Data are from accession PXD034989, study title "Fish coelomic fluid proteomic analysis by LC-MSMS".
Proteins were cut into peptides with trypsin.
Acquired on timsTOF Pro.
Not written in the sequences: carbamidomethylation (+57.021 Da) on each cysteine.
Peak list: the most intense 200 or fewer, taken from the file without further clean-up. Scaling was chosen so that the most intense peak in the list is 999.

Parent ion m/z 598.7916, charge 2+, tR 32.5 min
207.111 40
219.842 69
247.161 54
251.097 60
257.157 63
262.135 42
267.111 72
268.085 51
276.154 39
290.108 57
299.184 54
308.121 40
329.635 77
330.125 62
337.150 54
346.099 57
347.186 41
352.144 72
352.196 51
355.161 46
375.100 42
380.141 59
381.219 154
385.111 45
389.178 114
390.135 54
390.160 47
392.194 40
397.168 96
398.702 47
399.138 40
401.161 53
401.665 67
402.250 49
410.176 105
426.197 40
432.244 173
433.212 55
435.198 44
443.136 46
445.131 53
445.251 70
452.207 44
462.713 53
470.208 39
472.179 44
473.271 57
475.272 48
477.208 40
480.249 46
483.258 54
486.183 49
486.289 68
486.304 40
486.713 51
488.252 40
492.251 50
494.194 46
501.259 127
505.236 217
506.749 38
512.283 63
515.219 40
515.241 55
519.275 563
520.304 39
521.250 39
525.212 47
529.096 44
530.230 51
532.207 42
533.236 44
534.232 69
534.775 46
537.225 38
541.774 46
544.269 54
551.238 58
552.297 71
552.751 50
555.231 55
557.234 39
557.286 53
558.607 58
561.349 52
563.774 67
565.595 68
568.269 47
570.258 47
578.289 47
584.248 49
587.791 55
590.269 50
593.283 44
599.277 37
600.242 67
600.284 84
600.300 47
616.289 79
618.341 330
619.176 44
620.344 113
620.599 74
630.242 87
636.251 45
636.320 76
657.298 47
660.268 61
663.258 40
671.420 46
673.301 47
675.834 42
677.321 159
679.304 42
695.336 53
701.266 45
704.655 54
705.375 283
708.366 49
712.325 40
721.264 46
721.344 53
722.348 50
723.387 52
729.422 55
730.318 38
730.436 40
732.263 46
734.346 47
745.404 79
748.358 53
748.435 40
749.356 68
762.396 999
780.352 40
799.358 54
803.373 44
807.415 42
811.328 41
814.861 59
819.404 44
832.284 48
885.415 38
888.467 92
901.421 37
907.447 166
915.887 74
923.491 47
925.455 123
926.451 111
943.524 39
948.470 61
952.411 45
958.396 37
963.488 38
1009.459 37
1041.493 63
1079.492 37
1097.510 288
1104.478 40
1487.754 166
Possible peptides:
- VGDYGSVSGLDK, firm
Mods: none; Elemental formula: C51H81N13O20; Calculated mass: 1195.5721 Da; Error: -2.9 ppm; Explained intensity: 27%; Backbone bonds with an ion: 7 of 11; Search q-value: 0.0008; Observed mass: 1195.569 Da; Order taken from the database: G2-D3, G9-K12
Peak annotations:
432.244 → y4+
519.275 → y5+
618.341 → y6+
705.375 → y7+
762.396 → y8+
925.455 → y9+
1097.510 → y11+
907.447 → y9-H2O+
1079.492 → y11-H2O+
308.121 → int YGS
926.451 → y9+ isotope